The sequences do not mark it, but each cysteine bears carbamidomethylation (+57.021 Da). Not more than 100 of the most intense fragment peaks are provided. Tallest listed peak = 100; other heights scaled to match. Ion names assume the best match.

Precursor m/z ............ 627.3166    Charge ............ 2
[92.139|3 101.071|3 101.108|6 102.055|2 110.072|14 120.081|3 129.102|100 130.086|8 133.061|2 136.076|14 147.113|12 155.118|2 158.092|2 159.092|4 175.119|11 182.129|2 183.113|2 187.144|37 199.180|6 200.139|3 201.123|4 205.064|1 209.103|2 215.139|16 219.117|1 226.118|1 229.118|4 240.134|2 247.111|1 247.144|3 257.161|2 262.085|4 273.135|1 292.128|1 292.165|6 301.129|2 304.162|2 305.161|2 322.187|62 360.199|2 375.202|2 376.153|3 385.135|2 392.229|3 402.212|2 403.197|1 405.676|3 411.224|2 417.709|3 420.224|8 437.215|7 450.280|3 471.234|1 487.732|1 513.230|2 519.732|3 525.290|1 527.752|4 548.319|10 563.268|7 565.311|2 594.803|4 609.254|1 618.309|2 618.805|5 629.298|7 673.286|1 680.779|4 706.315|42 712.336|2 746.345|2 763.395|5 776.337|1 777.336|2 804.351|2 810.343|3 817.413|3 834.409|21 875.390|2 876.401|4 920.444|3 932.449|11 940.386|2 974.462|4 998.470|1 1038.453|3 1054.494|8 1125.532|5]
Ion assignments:
ion	m/z
y1	175.119
y2	322.187
y3	437.215
y6	706.315
y7	834.409
y7^2	417.709
y9	1054.494
y9^2	527.752
y10	1125.532
y10^2	563.268
b2	200.139
b3	257.161
b4	420.224
b5	548.319
b8	817.413
b9	932.449
y1-NH3	158.092
y2-NH3	305.161
b2-H2O	182.129
b2-NH3	183.113
b3-NH3	240.134
b4-H2O	402.212
b4-NH3	403.197
a1	101.108
a4	392.229
precursor-H2O^2	618.309
precursor-NH3^2	618.805
internal AGY	292.128
internal YK	292.165
internal PGDD	385.135
F immonium	120.081
Y immonium	136.076
Best hit: KAGYKPGDDFR, 99%
Mods: none
Calculated monoisotopic mass: 1252.6200 Da
Error: -1.1 ppm
Bonds covered: 8 of 10
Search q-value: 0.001
Observed mass: 1252.619 Da
Peptide ends: one end was not made by the enzyme

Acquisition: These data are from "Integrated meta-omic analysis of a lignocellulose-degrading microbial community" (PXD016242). The protease here was trypsin. The mass spectrometer used was Q Exactive, with HCD as the fragmentation method.